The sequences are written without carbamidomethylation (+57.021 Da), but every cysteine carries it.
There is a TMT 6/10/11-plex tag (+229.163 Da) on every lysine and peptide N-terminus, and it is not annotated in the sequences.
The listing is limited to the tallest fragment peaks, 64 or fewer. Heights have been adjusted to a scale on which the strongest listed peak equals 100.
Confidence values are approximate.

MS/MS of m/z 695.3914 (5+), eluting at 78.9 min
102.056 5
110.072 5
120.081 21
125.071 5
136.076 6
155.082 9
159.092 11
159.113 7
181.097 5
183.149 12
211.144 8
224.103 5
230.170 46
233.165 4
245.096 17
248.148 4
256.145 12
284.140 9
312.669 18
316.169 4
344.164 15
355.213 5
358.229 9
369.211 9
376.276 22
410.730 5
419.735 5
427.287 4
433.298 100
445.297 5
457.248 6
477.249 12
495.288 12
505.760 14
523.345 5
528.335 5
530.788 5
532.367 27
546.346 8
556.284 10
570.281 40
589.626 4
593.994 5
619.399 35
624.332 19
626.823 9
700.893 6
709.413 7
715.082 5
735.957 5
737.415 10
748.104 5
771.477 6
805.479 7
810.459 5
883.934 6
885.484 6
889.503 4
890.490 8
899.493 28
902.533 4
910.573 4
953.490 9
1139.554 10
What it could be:
  QHEITDGEITSKPM(+15.99)VLFLGPWSVGK - 0.99
Mods: oxidation on M14
Chemical formula: C150[13C]12H257N34[15N]3O44S
Theoretical neutral mass: 3471.9044 Da
Precursor error: +4.7 ppm
Bonds covered: 16 of 24
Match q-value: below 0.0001
Protein: Sarcalumenin (Srl, Q7TQ48)
Protein positions: 81-105
Species: Mus musculus
Measured neutral mass: 3471.921 Da
Ions assigned: [(433.298, "y(2)"), (230.170, "intact tag"), (570.281, "b(8)(2+)"), (619.399, "y(4)"), (899.493, "b(12)(2+)"), (532.367, "y(3)"), (376.276, "y(1)"), (120.081, "imm F"), (624.332, "b(3)"), (312.669, "b(3)(2+)"), (245.096, "int(PM(+15.99))"), (344.164, "int(PM(+15.99)V)"), (505.760, "b(7)(2+)"), (477.249, "b(6)(2+)"), (256.145, "int(PW-CO)"), (495.288, "b(2)"), (159.092, "imm W"), (737.415, "b(4)"), (1139.554, "b(8)"), (155.082, "int(GP)"), (626.823, "b(9)(2+)"), (953.490, "b(6)"), (358.229, "b(1)"), (284.140, "int(PW)"), (369.211, "b(4)(2+)"), (890.490, "b(12)-H2O(2+)"), (546.346, "int(TSK)"), (805.479, "y(5)"), (457.248, "int(PM(+15.99)VL)"), (528.335, "int(TSK-H2O)"), (102.056, "imm E"), (445.297, "int(SK)"), (110.072, "imm H"), (419.735, "b(5)(2+)"), (410.730, "b(5)-H2O(2+)"), (902.533, "y(6)"), (248.148, "b(2)(2+)"), (427.287, "int(SK-H2O)")]

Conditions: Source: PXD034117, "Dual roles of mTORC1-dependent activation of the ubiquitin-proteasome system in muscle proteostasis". Species sampled: Mus musculus. Experimental condition: material: skeletal muscle. The protein sample was treated with trypsin for digestion. Run on Q Exactive HF.